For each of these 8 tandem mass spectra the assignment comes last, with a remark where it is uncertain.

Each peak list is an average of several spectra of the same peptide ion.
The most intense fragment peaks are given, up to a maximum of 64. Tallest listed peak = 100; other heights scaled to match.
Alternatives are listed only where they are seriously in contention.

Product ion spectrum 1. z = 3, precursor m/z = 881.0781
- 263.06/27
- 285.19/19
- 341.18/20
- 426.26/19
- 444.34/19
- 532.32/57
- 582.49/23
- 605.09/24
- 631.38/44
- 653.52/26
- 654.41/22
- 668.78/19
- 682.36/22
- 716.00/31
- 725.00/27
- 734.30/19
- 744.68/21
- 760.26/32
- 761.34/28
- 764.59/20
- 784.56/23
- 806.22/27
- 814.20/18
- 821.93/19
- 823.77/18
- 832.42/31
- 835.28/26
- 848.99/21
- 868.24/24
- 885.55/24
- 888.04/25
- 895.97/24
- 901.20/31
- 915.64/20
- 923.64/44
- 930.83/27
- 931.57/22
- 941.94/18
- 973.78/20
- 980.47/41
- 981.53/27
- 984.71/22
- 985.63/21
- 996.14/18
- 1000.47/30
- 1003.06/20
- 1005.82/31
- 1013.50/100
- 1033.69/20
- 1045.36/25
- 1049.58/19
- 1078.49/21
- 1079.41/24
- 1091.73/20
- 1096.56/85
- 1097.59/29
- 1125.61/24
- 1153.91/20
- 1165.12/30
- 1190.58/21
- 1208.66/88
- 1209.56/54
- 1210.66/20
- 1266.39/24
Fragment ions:
| m/z | ion |
|---|---|
| 341.18 | a4 |
| 532.32 | y6 |
| 631.38 | y7 |
| 760.26 | y8 |
| 923.64 | y9 |
| 980.47 | y10 |
| 981.53 | y10 13C |
| 1005.82 | b19++ |
| 1078.49 | y11-NH3 |
| 1190.58 | y12-H2O |
| 1208.66 | y12 |
| 1209.56 | y12 13C |
Sequence: AAPENAVANAYDM(+15.99)VIN(+0.98)GYEVGGGSVR
Assignment confidence: 85%

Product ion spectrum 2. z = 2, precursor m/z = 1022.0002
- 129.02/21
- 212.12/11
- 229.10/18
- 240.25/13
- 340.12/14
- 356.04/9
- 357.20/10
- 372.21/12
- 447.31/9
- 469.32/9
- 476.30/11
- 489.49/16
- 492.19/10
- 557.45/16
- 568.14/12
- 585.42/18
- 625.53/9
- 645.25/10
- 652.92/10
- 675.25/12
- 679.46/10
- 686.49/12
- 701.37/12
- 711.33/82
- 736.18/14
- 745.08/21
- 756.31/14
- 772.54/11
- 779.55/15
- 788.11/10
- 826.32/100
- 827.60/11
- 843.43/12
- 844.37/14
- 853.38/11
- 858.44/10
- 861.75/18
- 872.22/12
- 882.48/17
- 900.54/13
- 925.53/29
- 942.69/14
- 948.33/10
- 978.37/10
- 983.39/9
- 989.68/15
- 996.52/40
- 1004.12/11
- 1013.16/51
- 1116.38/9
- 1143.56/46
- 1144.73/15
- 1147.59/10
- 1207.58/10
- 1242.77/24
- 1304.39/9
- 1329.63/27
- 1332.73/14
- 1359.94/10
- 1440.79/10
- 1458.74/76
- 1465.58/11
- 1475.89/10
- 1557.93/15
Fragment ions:
| m/z | ion |
|---|---|
| 240.25 | b2-H2O |
| 372.21 | b3 |
| 469.32 | b4-NH3 |
| 557.45 | a5 |
| 568.14 | b5-NH3 |
| 585.42 | b5 |
| 686.49 | a6 or b13-H2O++ |
| 711.33 | y7 |
| 779.55 | y15++ |
| 826.32 | y8 |
| 882.48 | b8-H2O |
| 900.54 | b8 |
| 925.53 | y9 |
| 996.52 | y10 |
| 1013.16 | parent-H2O++ |
| 1143.56 | y11 |
| 1144.73 | y11 13C |
| 1242.77 | y12 |
| 1329.63 | y13 |
| 1332.73 | b12 |
| 1440.79 | y14-H2O |
| 1458.74 | y14 |
| 1557.93 | y15 |
Sequence: EKNNVESVFAVN(+0.98)GFGFAGR
Assignment confidence: 99%

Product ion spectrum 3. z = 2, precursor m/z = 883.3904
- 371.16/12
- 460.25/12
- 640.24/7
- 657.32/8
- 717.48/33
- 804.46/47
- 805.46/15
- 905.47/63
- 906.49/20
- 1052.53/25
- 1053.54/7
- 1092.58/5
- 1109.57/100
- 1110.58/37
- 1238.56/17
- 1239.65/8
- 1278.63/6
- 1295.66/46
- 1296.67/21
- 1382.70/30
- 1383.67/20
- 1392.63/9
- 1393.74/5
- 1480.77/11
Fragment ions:
| m/z | ion |
|---|---|
| 460.25 | y4 |
| 640.24 | b7-NH3 |
| 657.32 | b7 |
| 717.48 | y7 |
| 804.46 | y8 |
| 805.46 | y8 13C |
| 905.47 | y9 |
| 906.49 | y9 13C |
| 1052.53 | y10 |
| 1053.54 | y10 13C |
| 1092.58 | y11-NH3 |
| 1109.57 | y11 |
| 1110.58 | y11 13C |
| 1238.56 | y12 |
| 1239.65 | y12 13C |
| 1295.66 | y13 |
| 1296.67 | y13 13C |
| 1382.70 | y14 |
| 1383.67 | y14 13C |
| 1392.63 | a15 |
Sequence: N(+0.98)GNPSGEGFTSGVTNNGR
Assignment confidence: 80%
Close rivals: NGN(+0.98)PSGEGFTSGVTNNGR, 15%
The site of the modification is ambiguous.

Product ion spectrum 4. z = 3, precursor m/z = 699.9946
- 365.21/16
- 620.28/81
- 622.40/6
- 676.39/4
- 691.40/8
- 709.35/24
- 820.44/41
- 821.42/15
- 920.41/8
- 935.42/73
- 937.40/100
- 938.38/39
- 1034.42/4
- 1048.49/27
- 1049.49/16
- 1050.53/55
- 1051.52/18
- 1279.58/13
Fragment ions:
| m/z | ion |
|---|---|
| 365.21 | b3 |
| 620.28 | y5 |
| 691.40 | b7-H2O |
| 709.35 | b7 |
| 820.44 | y7 |
| 821.42 | y7 13C |
| 920.41 | b9-NH3 |
| 935.42 | y8 |
| 937.40 | b9 |
| 938.38 | b9 13C |
| 1048.49 | y9 |
| 1049.49 | y9 13C |
| 1050.53 | b10 |
| 1051.52 | b10 13C |
Sequence: NHLN(+0.98)GN(+0.98)GVEIIDISPMGC(+57.02)R
Assignment confidence: 75%
Close rivals: N(+0.98)HLNGN(+0.98)GVEIIDISPMGC(+57.02)R, 10%; N(+0.98)HLN(+0.98)GNGVEIIDISPMGC(+57.02)R, 5%
The site of the modification is ambiguous.

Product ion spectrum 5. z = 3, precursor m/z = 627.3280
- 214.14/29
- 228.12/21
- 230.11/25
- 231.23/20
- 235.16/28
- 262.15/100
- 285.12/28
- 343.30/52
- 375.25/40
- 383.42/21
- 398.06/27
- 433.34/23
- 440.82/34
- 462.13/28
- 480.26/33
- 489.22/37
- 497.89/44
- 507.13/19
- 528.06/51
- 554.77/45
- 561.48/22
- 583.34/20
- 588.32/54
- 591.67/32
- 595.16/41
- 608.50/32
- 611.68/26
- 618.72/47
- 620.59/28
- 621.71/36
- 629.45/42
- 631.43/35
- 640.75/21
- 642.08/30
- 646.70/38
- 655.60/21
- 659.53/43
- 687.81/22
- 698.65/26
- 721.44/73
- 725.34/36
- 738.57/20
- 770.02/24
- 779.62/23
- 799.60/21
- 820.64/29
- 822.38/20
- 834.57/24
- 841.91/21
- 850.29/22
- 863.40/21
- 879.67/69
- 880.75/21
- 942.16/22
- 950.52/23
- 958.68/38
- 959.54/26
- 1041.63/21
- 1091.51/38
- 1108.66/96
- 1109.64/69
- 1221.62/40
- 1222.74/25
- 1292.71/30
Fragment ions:
| m/z | ion |
|---|---|
| 262.15 | b2 |
| 343.30 | y3 |
| 375.25 | b3 |
| 480.26 | y4 |
| 489.22 | b4 |
| 497.89 | y9++ |
| 554.77 | y10++ |
| 588.32 | b5 |
| 608.50 | y5 |
| 611.68 | y11++ |
| 621.71 | parent-H2O+++ |
| 646.70 | y12++ |
| 659.53 | b6 |
| 721.44 | y6 |
| 822.38 | y7 |
| 879.67 | y8 |
| 880.75 | y8 13C |
| 1108.66 | y10 |
| 1109.64 | y10 13C |
| 1221.62 | y11 |
| 1222.74 | y11 13C |
| 1292.71 | y12 |
Sequence: NM(+15.99)INVALNN(+0.98)GTLQHPVK
Assignment confidence: 95%

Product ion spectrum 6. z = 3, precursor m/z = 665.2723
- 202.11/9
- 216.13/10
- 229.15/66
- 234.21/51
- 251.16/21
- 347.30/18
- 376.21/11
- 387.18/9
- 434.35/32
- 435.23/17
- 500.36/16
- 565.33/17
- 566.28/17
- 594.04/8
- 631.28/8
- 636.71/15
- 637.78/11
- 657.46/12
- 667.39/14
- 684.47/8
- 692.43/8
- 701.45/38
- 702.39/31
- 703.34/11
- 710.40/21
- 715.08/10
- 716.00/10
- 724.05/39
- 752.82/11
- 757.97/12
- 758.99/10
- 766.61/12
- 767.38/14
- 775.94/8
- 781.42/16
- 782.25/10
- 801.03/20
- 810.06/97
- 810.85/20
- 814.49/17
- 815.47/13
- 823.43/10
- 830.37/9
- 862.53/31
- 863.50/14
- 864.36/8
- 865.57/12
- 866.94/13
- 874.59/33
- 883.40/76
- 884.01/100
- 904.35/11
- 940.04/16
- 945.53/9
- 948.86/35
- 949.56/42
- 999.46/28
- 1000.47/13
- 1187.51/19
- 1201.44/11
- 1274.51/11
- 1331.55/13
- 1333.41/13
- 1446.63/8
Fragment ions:
| m/z | ion |
|---|---|
| 216.13 | y2-H2O |
| 229.15 | b2 |
| 234.21 | y2 |
| 347.30 | y3 |
| 376.21 | b3 |
| 434.35 | y4 |
| 500.36 | y8++ |
| 565.33 | y5 |
| 657.46 | y12-H2O++ |
| 684.47 | y6-H2O |
| 692.43 | a7 |
| 702.39 | y6 |
| 703.34 | y6 13C |
| 715.08 | y13-H2O++ or b13++ |
| 724.05 | y13++ |
| 801.03 | y15-H2O++ |
| 810.06 | y15++ |
| 862.53 | y7 |
| 863.50 | y7 13C |
| 864.36 | b9 |
| 874.59 | y16-H2O++ |
| 883.40 | y16++ |
| 940.04 | y17-H2O++ |
| 948.86 | y17++ |
| 999.46 | y8 |
| 1000.47 | y8 13C |
| 1187.51 | y10 |
| 1274.51 | y11 or b12-H2O |
| 1331.55 | y12 |
| 1446.63 | y13 |
Sequence: PMFGDN(+0.98)GSGMHC(+57.02)HMSLSK
Assignment confidence: 99%

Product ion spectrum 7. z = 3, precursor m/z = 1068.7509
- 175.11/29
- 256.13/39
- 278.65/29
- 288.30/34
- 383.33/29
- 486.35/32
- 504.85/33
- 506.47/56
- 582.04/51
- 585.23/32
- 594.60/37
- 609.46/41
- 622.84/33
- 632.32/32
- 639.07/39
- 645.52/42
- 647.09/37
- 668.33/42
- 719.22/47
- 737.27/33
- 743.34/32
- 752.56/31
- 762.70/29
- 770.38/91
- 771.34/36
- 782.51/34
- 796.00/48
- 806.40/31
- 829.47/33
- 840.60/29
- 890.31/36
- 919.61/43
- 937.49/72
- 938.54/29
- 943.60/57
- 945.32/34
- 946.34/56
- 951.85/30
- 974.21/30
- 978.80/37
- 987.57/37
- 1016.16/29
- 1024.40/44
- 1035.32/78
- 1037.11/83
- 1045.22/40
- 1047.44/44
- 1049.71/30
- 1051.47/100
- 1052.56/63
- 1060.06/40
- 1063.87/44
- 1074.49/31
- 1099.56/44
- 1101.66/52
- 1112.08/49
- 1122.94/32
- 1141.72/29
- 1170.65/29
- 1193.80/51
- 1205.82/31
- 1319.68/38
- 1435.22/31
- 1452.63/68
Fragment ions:
| m/z | ion |
|---|---|
| 175.11 | y1 |
| 632.32 | y5 |
| 719.22 | y6 |
| 762.70 | y15++ |
| 806.40 | y7 |
| 937.49 | y8 |
| 938.54 | y8 13C |
| 1051.47 | y9 |
| 1052.56 | y9 13C |
| 1452.63 | y14 |
Sequence: NASNDGSEGM(+15.99)LGAGTGMDAN(+0.98)GGN(+0.98)GNMSSEEQAR
Assignment confidence: 35%
Close rivals: NASNDGSEGMLGAGTGM(+15.99)DANGGN(+0.98)GN(+0.98)MSSEEQAR, 20%; NASNDGSEGM(+15.99)LGAGTGMDAN(+0.98)GGNGN(+0.98)MSSEEQAR, 10%; NASNDGSEGM(+15.99)LGAGTGMDANGGN(+0.98)GN(+0.98)MSSEEQAR, 5%
The site of the modification is ambiguous.

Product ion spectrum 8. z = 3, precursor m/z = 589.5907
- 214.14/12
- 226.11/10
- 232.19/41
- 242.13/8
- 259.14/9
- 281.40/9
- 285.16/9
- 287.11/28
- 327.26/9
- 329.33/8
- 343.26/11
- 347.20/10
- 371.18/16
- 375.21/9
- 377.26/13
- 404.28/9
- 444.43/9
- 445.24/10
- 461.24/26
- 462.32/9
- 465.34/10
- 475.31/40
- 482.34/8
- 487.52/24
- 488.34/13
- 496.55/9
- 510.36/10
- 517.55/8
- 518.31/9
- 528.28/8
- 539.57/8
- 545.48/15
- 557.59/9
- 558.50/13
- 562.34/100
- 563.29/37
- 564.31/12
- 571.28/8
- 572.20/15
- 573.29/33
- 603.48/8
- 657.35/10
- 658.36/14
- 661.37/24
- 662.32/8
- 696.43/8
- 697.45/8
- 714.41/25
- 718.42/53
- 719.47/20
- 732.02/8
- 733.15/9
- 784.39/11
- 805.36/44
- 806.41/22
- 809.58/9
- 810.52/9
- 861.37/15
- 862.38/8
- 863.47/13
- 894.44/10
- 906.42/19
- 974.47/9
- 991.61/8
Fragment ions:
| m/z | ion |
|---|---|
| 214.14 | y2-H2O |
| 232.19 | y2 |
| 259.14 | a3 |
| 287.11 | b3 |
| 347.20 | y3 |
| 461.24 | y4 |
| 462.32 | y4 13C |
| 528.28 | b6 |
| 562.34 | y5 |
| 563.29 | y5 13C |
| 603.48 | b13++ |
| 657.35 | b7 |
| 661.37 | y6 |
| 662.32 | y6 13C |
| 696.43 | b8-H2O |
| 718.42 | y7 |
| 719.47 | y7 13C |
| 805.36 | y8 |
| 806.41 | y8 13C |
| 861.37 | b9 |
| 862.38 | b9 13C |
| 906.42 | y9 |
Sequence: N(+0.98)GNPSGEGFTSGVTNN(+0.98)GR
Assignment confidence: 80%
Close rivals: NGN(+0.98)PSGEGFTSGVTNN(+0.98)GR, 15%
The site of the modification is ambiguous.

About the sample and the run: The sample comes from Escherichia coli. The spectra were recorded with HCD fragmentation. Low-resolution MS/MS; allow 0.5 m/z on fragment masses.